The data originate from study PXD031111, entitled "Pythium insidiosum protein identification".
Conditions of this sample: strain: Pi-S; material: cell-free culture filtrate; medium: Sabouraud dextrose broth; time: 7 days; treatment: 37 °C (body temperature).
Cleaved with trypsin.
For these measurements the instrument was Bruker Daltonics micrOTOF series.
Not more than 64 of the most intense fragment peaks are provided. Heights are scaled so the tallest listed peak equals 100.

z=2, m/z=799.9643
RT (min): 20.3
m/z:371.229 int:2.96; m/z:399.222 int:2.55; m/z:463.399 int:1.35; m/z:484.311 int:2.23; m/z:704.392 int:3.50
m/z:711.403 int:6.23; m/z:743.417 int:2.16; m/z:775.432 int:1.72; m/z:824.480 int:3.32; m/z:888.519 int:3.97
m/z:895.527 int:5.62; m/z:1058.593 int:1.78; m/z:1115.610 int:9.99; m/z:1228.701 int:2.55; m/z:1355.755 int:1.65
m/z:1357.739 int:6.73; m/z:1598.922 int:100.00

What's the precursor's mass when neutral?
Taking the proton mass 1.00728 off the m/z and then multiplying by 2 gives 1597.914 Da.

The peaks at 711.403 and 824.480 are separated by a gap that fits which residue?
That is a gap of 113.077, so it matches leucine or isoleucine (L/I) (residue mass 113.084).

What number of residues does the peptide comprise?
15 residues long.

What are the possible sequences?
#1 IKELGYALPAVAEPK | almost certain, 99%

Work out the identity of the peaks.
b3 at 371.23, b4 at 484.31, b6 at 704.39, y7 at 711.40, y14^2+ at 743.42, b7 at 775.43, y8 at 824.48, b8 at 888.52, y9 at 895.53, y10 at 1058.59, y11 at 1115.61, y12 at 1228.70, b13 at 1355.76, y13 at 1357.74, precursor at 1598.92

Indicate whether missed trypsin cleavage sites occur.
Cleavage was missed after K2, for a total of 1.

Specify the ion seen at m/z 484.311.
The peak at m/z 484.311 comes from b4, that is, the first 4 residues (IKEL), charge 1+.

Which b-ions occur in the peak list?
b3, b4, b6, b7, b8 and b13.